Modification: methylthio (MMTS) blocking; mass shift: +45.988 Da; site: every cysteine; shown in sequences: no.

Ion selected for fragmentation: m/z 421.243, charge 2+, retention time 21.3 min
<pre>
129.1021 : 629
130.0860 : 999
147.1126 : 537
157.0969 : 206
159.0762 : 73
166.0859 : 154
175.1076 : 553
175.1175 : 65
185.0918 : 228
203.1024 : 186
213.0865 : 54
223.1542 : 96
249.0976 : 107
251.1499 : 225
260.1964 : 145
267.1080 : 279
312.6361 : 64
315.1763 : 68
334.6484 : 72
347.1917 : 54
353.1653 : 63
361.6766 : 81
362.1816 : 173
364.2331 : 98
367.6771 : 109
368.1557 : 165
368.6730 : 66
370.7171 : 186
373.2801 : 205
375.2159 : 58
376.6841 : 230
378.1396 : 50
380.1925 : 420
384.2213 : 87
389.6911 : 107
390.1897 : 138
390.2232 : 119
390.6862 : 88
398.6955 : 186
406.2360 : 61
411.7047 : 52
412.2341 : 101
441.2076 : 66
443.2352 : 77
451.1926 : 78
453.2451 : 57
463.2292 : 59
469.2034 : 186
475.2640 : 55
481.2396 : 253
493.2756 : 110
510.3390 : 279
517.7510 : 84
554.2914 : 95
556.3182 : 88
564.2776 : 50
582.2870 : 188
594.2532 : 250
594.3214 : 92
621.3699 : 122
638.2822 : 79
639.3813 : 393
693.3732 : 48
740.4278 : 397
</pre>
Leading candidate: TTEHLLK, probability 99%
Backbone bonds with an ion: 6 of 6
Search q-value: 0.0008
Organism: Marchantia polymorpha
Precursor neutral mass: 840.471 Da
Annotation:
<pre>
129.1021 : 629 (y1-H2O)
130.0860 : 999 (y1-NH3)
147.1126 : 537 (y1)
157.0969 : 206 (?)
159.0762 : 73 (?)
166.0859 : 154 (?)
175.1076 : 553 (a2)
175.1175 : 65 (?)
185.0918 : 228 (b2-H2O)
203.1024 : 186 (b2)
213.0865 : 54 (?)
223.1542 : 96 (int(HL-CO))
249.0976 : 107 (int(EH-H2O))
251.1499 : 225 (int(HL))
260.1964 : 145 (y2)
267.1080 : 279 (int(EH))
312.6361 : 64 (?)
315.1763 : 68 (?)
334.6484 : 72 (?)
347.1917 : 54 (?)
353.1653 : 63 (?)
361.6766 : 81 (?)
362.1816 : 173 (int(EHL-H2O))
364.2331 : 98 (int(HLL))
367.6771 : 109 (?)
368.1557 : 165 (int(TEH))
368.6730 : 66 (?)
370.7171 : 186 (y6²⁺)
373.2801 : 205 (y3)
375.2159 : 58 (?)
376.6841 : 230 (?)
378.1396 : 50 (?)
380.1925 : 420 (int(EHL))
384.2213 : 87 (?)
389.6911 : 107 (?)
390.1897 : 138 (?)
390.2232 : 119 (?)
390.6862 : 88 (?)
398.6955 : 186 (?)
406.2360 : 61 (?)
411.7047 : 52 (?)
412.2341 : 101 (precursor-H2O²⁺)
441.2076 : 66 (a4)
443.2352 : 77 (?)
451.1926 : 78 (b4-H2O)
453.2451 : 57 (?)
463.2292 : 59 (?)
469.2034 : 186 (b4)
475.2640 : 55 (?)
481.2396 : 253 (int(TEHL))
493.2756 : 110 (int(EHLL))
510.3390 : 279 (y4)
517.7510 : 84 (?)
554.2914 : 95 (a5)
556.3182 : 88 (?)
564.2776 : 50 (b5-H2O)
582.2870 : 188 (b5)
594.2532 : 250 (?)
594.3214 : 92 (?)
621.3699 : 122 (y5-H2O)
638.2822 : 79 (?)
639.3813 : 393 (y5)
693.3732 : 48 (?)
740.4278 : 397 (y6)
</pre>

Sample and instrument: Sample organism: Marchantia polymorpha. Digested with trypsin. Instrument used: Orbitrap Exploris 480. Fragmentation used: HCD.